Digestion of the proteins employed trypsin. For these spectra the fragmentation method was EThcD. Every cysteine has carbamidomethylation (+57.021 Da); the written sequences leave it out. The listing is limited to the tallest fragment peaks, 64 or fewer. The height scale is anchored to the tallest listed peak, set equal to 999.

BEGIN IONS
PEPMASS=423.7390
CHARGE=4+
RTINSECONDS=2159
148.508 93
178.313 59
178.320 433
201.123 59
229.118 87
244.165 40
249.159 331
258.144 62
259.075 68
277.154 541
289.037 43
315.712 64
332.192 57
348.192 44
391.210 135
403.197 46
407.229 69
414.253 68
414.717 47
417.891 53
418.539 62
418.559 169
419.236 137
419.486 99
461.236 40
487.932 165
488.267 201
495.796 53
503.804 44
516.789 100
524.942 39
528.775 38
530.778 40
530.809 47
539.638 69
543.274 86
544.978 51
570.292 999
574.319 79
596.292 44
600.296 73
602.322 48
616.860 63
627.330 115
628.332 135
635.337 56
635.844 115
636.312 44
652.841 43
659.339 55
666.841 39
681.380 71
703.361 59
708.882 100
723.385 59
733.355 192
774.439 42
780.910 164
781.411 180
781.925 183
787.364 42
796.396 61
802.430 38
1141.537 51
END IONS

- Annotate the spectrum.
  {"y9^2+": 503.804, "z9^2+": 495.796, "z11^2+": 616.860, "z12^2+": 681.380, "b2": 258.144, "c3": 332.192, "c4": 461.236, "c5": 574.319, "c6": 703.361, "c7": 802.430, "c14^2+": 781.925, "b11-NH3^2+": 602.322, "precursor-H2O^4+": 419.236, "precursor-NH3^4+": 419.486}

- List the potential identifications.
  - EKGELEVLGKHPDIK, 99%

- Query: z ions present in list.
  z9, z11 and z12.

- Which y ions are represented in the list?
  y9.